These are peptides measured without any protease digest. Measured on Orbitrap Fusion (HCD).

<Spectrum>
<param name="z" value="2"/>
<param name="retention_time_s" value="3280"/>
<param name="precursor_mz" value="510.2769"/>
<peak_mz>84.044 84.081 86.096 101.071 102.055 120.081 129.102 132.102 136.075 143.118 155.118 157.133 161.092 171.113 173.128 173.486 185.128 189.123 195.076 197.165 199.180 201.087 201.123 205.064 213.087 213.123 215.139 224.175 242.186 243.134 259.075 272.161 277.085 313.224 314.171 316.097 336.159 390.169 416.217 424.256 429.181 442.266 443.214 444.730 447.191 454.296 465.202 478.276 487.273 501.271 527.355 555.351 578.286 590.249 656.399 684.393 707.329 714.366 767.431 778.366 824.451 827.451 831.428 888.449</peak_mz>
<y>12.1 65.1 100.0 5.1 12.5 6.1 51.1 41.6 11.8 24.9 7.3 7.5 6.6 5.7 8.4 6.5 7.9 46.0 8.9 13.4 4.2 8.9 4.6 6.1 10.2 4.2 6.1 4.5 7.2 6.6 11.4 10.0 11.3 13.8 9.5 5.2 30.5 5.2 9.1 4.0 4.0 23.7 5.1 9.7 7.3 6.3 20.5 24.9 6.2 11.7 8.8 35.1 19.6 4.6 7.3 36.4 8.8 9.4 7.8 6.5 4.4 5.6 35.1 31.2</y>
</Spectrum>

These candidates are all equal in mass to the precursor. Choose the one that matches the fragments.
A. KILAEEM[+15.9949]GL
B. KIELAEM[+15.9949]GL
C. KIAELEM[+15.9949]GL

Which one? C, KIAELEM[+15.9949]GL. Count the b and y ions that match: 12 for A, 12 for B and 16 for C.

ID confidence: 0.99
Annotated peaks: 84.044: Imm-E-H2O, 84.081: Imm-K-NH3, 86.096: Imm-L/I, 102.055: Imm-E, 132.102: y1+, 157.133: internal IA-CO, 171.113: y2-H2O+, 185.128: internal IA, 189.123: y2+, 201.087: internal AE, 205.064: internal M[+15.9949]G, 213.123: b4-NH3++, 215.139: internal EL-CO, 224.175: b2-H2O+, 242.186: b2+, 243.134: internal EL, 259.075: internal EM[+15.9949]-H2O, 272.161: y3-CH4SO+, 277.085: internal EM[+15.9949], 313.224: b3+, 314.171: internal IAE, 336.159: y3+, 390.169: internal LEM[+15.9949], 416.217: b7++, 424.256: b4-H2O+, 442.266: b4+, 443.214: internal AELE, 444.730: b8++, 447.191: y4-H2O+, 465.202: y4+, 478.276: p-CH4SO++, 501.271: p-H2O++, 527.355: a5+, 555.351: b5+, 578.286: y5+, 656.399: a6+, 684.393: b6+, 707.329: y6+, 714.366: y7-CH4SO+, 767.431: b7-CH4SO+, 778.366: y7+, 824.451: b8-CH4SO+, 827.451: y8-CH4SO+, 831.428: b7+, 888.449: b8+